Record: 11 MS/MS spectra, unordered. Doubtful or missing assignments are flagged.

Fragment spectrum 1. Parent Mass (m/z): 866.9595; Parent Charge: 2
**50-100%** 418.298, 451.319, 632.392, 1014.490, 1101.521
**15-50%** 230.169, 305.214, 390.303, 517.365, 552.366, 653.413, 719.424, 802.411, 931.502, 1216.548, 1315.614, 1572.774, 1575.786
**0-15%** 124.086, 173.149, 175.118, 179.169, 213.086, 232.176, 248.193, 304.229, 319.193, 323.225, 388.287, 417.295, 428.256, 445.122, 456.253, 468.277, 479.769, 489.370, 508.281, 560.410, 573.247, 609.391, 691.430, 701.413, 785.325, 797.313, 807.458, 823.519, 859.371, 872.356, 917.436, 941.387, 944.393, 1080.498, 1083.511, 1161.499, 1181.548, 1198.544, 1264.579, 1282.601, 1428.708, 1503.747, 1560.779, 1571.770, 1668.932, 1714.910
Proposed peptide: [+304.2071]-LVDSPDC[+45.9877]TTK[+304.2071] (0.90)
Peaks accounted for: {"internal PD": 213.086, "intact tag": 305.214, "a1": 390.303, "b1": 418.298, "y1": 451.319, "a2": 489.370, "b2": 517.365, "y2": 552.366, "b3": 632.392, "y3": 653.413, "a4": 691.430, "b4-H2O": 701.413, "b4": 719.424, "y4": 802.411, "y5": 917.436, "b6": 931.502, "y6": 1014.490, "b7": 1080.498, "y7-H2O": 1083.511, "y7": 1101.521, "b8": 1181.548, "y8-H2O": 1198.544, "y8": 1216.548, "b9-H2O": 1264.579, "b9": 1282.601, "y9": 1315.614}

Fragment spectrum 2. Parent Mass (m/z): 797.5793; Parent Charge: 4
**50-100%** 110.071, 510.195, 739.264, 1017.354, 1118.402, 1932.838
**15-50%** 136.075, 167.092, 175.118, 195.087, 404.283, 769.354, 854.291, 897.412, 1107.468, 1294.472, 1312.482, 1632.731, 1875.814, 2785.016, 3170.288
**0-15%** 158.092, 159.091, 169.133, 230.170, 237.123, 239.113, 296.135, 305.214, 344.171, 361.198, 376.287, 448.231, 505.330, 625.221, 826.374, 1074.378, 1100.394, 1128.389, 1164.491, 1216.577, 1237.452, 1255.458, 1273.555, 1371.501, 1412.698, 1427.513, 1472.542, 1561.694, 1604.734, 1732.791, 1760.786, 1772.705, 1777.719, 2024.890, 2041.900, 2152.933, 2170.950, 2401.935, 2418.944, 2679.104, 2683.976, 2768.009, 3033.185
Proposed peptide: [+304.2071]-VTC[+45.9877]DGAYRPVC[+45.9877]AQDGHTYDNDC[+45.9877]WR (0.90)
Peaks accounted for: {"imm(H)": 110.071, "imm(Y)": 136.075, "y1-NH3": 158.092, "imm(W)": 159.091, "internal GH-CO": 167.092, "y1": 175.118, "internal GH": 195.087, "internal HT": 239.113, "internal GHT": 296.135, "intact tag": 305.214, "y2-NH3": 344.171, "y2": 361.198, "a1": 376.287, "b1": 404.283, "internal GAYR": 448.231, "b2": 505.330, "y3": 510.195, "y4": 625.221, "y5": 739.264, "b4": 769.354, "b5": 826.374, "y6": 854.291, "b6": 897.412, "y7": 1017.354, "y8-H2O": 1100.394, "y8": 1118.402, "b8": 1216.577, "y9-H2O": 1237.452, "y9": 1255.458, "y10-H2O": 1294.472, "y10": 1312.482, "b10": 1412.698, "y11": 1427.513, "b11": 1561.694, "a12": 1604.734, "b12": 1632.731, "a13": 1732.791, "b13": 1760.786, "b14": 1875.814, "b15": 1932.838, "b17-H2O": 2152.933, "b17": 2170.950, "y20-NH3": 2401.935, "y20": 2418.944}

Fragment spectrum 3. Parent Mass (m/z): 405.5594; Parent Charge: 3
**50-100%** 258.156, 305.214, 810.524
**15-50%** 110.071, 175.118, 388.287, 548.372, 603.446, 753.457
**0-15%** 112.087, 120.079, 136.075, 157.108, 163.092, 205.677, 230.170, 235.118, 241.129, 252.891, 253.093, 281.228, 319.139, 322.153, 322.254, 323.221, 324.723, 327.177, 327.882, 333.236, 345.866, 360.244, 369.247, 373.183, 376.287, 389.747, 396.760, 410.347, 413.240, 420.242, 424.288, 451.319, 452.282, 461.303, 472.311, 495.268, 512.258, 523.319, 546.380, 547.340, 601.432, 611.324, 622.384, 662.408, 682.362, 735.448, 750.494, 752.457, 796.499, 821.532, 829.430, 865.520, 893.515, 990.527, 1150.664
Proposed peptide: (tmtpro)-FAVRDM(ox)R (0.90)
Modified residues: a TMTpro tag on the N-terminus and oxidation on M6
Error: +0.1 ppm
Explained intensity: 35%
Peaks accounted for: {"imm(R-NH3)": 112.087, "imm(F)": 120.079, "y1-H2O": 157.108, "y1": 175.118, "y2-CH4SO": 258.156, "intact tag": 305.214, "y2": 322.153, "y3-CH4SO": 373.183, "b4²⁺": 389.747, "a1": 424.288, "b1": 452.282, "b2": 523.319, "b3": 622.384, "a5": 865.520, "b5": 893.515}

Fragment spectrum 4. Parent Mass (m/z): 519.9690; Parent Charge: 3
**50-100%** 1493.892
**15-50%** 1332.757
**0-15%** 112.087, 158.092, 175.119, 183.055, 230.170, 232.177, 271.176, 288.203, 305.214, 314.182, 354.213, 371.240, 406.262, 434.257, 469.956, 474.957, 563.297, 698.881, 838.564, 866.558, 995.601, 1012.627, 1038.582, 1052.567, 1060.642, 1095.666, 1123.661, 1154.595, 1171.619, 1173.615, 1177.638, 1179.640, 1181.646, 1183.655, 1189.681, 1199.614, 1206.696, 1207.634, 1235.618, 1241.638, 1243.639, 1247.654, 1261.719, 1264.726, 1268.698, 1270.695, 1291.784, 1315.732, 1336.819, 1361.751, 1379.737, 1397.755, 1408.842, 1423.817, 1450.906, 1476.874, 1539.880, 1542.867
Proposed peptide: (tmtpro)-EK(tmtpro)EQM(ox)LR (0.99)
Modified residues: a TMTpro tag on the N-terminus, a TMTpro tag on K2 and oxidation on M5
Error: +0.6 ppm
Explained intensity: 22%
Peaks accounted for: {"imm(R-NH3)": 112.087, "y1-NH3": 158.092, "y1": 175.119, "y2-NH3": 271.176, "y2": 288.203, "intact tag": 305.214, "y3-CH4SO": 371.240, "a1": 406.262, "b1": 434.257, "y4": 563.297, "a2": 838.564, "b2": 866.558, "b3": 995.601, "y6-CH4SO": 1060.642, "a4": 1095.666, "b4": 1123.661, "b5-CH4SO": 1206.696, "b5": 1270.695}

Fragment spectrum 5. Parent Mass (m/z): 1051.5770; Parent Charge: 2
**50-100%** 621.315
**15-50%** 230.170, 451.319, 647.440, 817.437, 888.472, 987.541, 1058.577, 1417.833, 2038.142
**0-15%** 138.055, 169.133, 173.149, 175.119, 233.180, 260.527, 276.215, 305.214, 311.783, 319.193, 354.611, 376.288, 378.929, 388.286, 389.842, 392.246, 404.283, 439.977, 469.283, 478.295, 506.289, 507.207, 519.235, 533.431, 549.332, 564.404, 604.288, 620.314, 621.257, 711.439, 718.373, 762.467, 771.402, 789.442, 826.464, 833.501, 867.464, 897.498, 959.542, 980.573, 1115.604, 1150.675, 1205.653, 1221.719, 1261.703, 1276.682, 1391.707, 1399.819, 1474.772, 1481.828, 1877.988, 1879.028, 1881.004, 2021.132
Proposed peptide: (tmtpro)-SNDPVAVAFADM(ox)LK(tmtpro) (0.99)
Modified residues: a TMTpro tag on the N-terminus, oxidation on M12 and a TMTpro tag on K14
Error: +0.9 ppm
Explained intensity: 72%
Peaks accounted for: {"intact tag": 305.214, "b1": 392.246, "y1": 451.319, "a2": 478.295, "b2": 506.289, "y2": 564.404, "b3-NH3": 604.288, "b3": 621.315, "y3-CH4SO": 647.440, "y3": 711.439, "b4": 718.373, "y4-CH4SO": 762.467, "a5": 789.442, "b5": 817.437, "y4": 826.464, "y5-CH4SO": 833.501, "b6": 888.472, "y5": 897.498, "a7": 959.542, "y6-CH4SO": 980.573, "b7": 987.541, "b8": 1058.577, "y7": 1115.604, "y8-CH4SO": 1150.675, "b9": 1205.653, "y9-CH4SO": 1221.719, "b10": 1276.682, "b11": 1391.707, "y11-CH4SO": 1417.833, "y11": 1481.828}

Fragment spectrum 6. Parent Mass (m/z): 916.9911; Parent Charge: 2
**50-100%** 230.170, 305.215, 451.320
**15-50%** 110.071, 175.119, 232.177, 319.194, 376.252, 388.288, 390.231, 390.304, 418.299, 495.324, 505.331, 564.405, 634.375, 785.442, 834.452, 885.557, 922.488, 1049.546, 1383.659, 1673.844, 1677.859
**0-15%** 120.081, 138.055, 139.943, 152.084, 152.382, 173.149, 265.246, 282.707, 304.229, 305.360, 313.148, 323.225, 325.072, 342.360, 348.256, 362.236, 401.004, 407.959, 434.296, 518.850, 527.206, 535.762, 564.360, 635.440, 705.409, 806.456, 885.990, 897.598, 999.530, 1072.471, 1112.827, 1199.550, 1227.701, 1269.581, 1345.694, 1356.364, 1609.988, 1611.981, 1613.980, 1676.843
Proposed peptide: [+304.2071]-LSEAESQC[+45.9877]ALK[+304.2071] (0.90)
Peaks accounted for: {"intact tag": 305.215, "a1": 390.304, "b1": 418.299, "y1-NH3": 434.296, "y1": 451.320, "b2": 505.331, "y2": 564.405, "b3": 634.375, "y3": 635.440, "b4": 705.409, "a5": 806.456, "b5": 834.452, "y6": 999.530, "b7": 1049.546, "b9": 1269.581}

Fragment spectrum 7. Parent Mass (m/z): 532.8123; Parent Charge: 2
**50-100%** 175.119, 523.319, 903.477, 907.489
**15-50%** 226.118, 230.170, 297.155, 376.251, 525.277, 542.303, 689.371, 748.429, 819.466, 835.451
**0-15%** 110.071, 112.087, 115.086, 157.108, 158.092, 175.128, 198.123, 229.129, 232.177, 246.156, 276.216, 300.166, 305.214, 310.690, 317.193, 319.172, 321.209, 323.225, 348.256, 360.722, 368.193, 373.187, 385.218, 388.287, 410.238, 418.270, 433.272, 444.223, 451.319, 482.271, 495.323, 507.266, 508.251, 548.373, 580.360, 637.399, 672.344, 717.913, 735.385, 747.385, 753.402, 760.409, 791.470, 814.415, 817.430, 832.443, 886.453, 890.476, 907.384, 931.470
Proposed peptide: (tmtpro)-AFPQAAR (0.90)
Modified residues: a TMTpro tag on the N-terminus
Error: +0.1 ppm
Explained intensity: 54%
Peaks accounted for: {"imm(R-NH3)": 112.087, "y1-H2O": 157.108, "y1-NH3": 158.092, "y1": 175.119, "internal PQ-CO": 198.123, "internal PQ": 226.118, "y2-NH3": 229.129, "y2": 246.156, "internal PQA": 297.155, "y3-NH3": 300.166, "intact tag": 305.214, "y3": 317.193, "a1": 348.256, "internal PQAA": 368.193, "internal FPQ": 373.187, "b1": 376.251, "internal FPQA": 444.223, "a2": 495.323, "b2": 523.319, "y5-NH3": 525.277, "y5": 542.303, "y6-NH3": 672.344, "y6": 689.371, "b4": 748.429, "a5": 791.470, "b5": 819.466}

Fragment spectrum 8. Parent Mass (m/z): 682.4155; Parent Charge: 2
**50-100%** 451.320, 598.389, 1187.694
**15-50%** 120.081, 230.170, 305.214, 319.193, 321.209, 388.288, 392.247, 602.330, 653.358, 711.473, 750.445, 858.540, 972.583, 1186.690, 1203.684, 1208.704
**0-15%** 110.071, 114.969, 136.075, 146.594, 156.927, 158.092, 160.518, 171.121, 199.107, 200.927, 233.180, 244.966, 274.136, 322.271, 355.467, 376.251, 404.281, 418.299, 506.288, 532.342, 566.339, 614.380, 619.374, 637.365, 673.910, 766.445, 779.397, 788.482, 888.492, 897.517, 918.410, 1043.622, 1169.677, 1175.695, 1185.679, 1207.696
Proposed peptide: (tmtpro)-SGFGIFK(tmtpro) (0.65) or (tmtpro)-SGGFIFK(tmtpro) (0.15) or other (0.20)
Peaks accounted for (top candidate): {"imm(F)": 120.081, "intact tag": 305.214, "b1": 392.247, "y1": 451.320, "y2": 598.389, "b4": 653.358, "y3": 711.473, "b5": 766.445, "y6": 972.583}

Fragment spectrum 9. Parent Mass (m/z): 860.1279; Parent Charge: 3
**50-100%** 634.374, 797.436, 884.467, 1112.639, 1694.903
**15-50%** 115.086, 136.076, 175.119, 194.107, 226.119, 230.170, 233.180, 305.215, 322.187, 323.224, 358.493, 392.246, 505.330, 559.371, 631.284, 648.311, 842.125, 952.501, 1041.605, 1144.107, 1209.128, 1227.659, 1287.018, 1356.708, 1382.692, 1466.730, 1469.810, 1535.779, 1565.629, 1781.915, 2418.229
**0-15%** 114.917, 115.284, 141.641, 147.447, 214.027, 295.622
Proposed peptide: (tmtpro)-SIEYSPQLEDASAK(tmtpro)EFR (0.99)
Modified residues: a TMTpro tag on the N-terminus and a TMTpro tag on K14
Error: +1.8 ppm
Explained intensity: 58%
Peaks accounted for: {"imm(Y)": 136.076, "y1": 175.119, "y3²⁺": 226.119, "intact tag": 305.215, "y2": 322.187, "b1": 392.246, "b2": 505.330, "b3": 634.374, "b4": 797.436, "b5": 884.467, "y6": 1041.605, "y7": 1112.639, "y8": 1227.659, "y9": 1356.708, "b10": 1466.730, "y12": 1694.903}

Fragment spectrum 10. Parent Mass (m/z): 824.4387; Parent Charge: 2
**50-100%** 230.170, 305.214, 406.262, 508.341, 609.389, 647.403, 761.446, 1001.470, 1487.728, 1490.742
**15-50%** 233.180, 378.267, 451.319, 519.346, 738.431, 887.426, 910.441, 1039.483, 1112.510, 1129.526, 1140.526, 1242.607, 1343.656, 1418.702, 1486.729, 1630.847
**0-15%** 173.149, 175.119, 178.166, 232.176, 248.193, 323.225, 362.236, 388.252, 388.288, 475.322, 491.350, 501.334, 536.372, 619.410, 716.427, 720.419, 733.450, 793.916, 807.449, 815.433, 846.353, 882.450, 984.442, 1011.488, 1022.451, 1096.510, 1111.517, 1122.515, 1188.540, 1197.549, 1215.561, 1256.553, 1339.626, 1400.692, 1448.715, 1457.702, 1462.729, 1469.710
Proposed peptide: [+304.2071]-TLQNC[+45.9877]ETGK[+304.2071] (0.90)
Peaks accounted for: {"intact tag": 305.214, "a1": 378.267, "b1": 406.262, "y1": 451.319, "a2": 491.350, "b2-H2O": 501.334, "y2": 508.341, "b2": 519.346, "y3": 609.389, "a3": 619.410, "b3": 647.403, "y4-H2O": 720.419, "a4": 733.450, "y4": 738.431, "b4": 761.446, "precursor-H2O²⁺": 815.433, "a5": 882.450, "y5": 887.426, "b5": 910.441, "y6-NH3": 984.442, "y6": 1001.470, "a6": 1011.488, "b6-NH3": 1022.451, "b6": 1039.483, "y7-H2O": 1111.517, "y7-NH3": 1112.510, "b7-H2O": 1122.515, "y7": 1129.526, "b7": 1140.526, "b8": 1197.549, "y8": 1242.607}

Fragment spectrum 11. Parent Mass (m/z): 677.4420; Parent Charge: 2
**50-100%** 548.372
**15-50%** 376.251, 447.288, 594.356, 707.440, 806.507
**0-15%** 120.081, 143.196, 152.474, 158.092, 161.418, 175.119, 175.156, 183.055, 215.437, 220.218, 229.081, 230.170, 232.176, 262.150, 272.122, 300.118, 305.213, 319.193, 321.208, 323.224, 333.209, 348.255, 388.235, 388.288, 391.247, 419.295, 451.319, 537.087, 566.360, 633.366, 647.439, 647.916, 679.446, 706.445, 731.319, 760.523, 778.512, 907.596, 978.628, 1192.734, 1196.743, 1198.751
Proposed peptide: (tmtpro)-AAFLVPK(tmtpro) (0.99)
Modified residues: a TMTpro tag on the N-terminus and a TMTpro tag on K7
Error: +1.3 ppm
Explained intensity: 77%
Peaks accounted for: {"imm(F)": 120.081, "intact tag": 305.213, "a1": 348.255, "b1": 376.251, "a2": 419.295, "b2": 447.288, "y1": 451.319, "y2": 548.372, "a3": 566.360, "b3": 594.356, "y3": 647.439, "a4": 679.446, "b4": 707.440, "y4": 760.523, "a5": 778.512, "b5": 806.507, "y5": 907.596, "y6": 978.628}

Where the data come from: The sample under study is from Mus musculus. The enzyme used for digestion was trypsin. Mass spectrometer used: Orbitrap Fusion Lumos.